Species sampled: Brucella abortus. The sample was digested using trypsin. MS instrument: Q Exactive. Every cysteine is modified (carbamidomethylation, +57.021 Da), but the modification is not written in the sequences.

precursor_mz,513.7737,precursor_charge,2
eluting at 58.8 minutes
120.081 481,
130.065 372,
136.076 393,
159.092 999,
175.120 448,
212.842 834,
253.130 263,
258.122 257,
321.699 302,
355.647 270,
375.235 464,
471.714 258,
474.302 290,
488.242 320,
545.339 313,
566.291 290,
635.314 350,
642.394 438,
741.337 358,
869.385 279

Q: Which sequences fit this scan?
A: (-17.03)-QWSPAVLSR [very strong, 99%]

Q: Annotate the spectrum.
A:
- 159.09: immonium W
- 175.12: y1
- 321.70: y6++
- 375.24: y3
- 474.30: y4
- 545.34: y5
- 642.39: y6

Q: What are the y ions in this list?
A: y1, y3, y4, y5 and y6.